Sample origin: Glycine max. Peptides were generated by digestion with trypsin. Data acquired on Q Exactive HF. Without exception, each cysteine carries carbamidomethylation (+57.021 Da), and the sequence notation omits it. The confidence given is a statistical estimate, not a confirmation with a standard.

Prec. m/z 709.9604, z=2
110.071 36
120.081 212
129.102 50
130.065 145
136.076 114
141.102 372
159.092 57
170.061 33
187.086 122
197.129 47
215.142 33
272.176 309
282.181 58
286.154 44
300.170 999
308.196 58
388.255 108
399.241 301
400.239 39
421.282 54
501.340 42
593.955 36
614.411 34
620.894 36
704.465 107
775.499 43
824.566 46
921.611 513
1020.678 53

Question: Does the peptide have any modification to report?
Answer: No modifications to list.

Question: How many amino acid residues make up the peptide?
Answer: Length: 13 residues.

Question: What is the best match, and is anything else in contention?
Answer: LWVVPPILLGLAK
Confidence: confident

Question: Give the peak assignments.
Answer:
* 129.102 = y1-H2O
* 159.092 = imm W
* 197.129 = VP internal
* 272.176 = a2
* 286.154 = WV internal
* 300.170 = b2
* 308.196 = PPI internal
* 388.255 = y4
* 399.241 = b3
* 421.282 = PPIL internal
* 501.340 = y5
* 824.566 = y8
* 921.611 = y9
* 1020.678 = y10

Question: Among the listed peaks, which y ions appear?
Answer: y4, y5, y8, y9 and y10.

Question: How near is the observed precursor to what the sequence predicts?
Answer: Compared with the calculated m/z (709.9603), the error amounts to +0.1 ppm.